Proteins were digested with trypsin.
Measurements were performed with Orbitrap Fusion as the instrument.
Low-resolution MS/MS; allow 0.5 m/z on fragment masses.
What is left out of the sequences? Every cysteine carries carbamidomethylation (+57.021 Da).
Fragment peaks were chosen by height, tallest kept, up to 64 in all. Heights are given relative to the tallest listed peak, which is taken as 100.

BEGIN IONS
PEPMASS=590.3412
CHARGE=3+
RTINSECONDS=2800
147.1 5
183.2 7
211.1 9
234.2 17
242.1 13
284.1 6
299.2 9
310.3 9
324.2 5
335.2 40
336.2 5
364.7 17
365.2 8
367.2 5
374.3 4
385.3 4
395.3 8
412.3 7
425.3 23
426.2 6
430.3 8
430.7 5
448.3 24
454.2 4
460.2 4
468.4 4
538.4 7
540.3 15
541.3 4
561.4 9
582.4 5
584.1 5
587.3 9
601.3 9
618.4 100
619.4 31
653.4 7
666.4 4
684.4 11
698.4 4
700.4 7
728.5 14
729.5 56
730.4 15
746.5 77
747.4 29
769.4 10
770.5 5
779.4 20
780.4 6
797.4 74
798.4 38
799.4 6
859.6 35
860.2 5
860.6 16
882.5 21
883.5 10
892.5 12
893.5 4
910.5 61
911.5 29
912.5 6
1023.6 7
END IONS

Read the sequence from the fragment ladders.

Precursor: m/z 590.3412; charge: 3+; neutral mass: 1768.002 Da.

y ions: C-terminus first, starting mass water plus a proton (19.018):
y1 147.1: +128.1 = K/Q
y2 234.2: +87.1 = S
y3 335.2: +101.0 = T
y4 448.3: +113.1 = L/I
y5 561.4: +113.1 = L/I
y6 618.4: +57.0 = G
y7 746.5: +128.1 = K/Q
y8 859.6: +113.1 = L/I
What is left from the last y ion to MH+: 909.4 = a gap, left open

b ladder, read from the N-terminal end, beginning with a proton (1.007):
b2 211.1: +210.1 = a mass that would fit L/I + P
b3 324.2: +113.1 = L/I
b5 538.4: +214.2 = a mass that would fit D + V, or L/I + T
b6 653.4: +115.0 = D
b8 797.4: +144.0 = a mass that would fit G + S
b9 910.5: +113.1 = L/I
b10 1023.6: +113.1 = L/I

So far the sequence reads [210.1 Da]L[214.2 Da]D[144.0 Da]LL(K/Q)GLLTS(K/Q), with masses in place of the unread parts. L is written for L/I.

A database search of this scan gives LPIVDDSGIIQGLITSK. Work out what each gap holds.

Gap 210.1 -> LP (210.137)
Gap 214.2 -> VD (214.095)
Gap 144.0 -> SG (144.053)
Its calculated mass is 1767.998 Da, and the precursor gives 1768.002.

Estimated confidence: confident
Marked peaks:
mz,ion
618.4,y6
746.5,y7
797.4,b8
910.5,b9
729.5,y7-NH3
335.2,y3
798.4,b8+i
859.6,y8
619.4,y6+i
911.5,b9+i
747.4,y7+i
448.3,y4
779.4,b8-H2O
234.2,y2
730.4,y7-NH3+i
728.5,y7-H2O
561.4,y5
211.1,b2
395.3,a4
1023.6,b10
183.2,a2
653.4,b6
538.4,b5
780.4,b8-H2O+i
147.1,y1
324.2,b3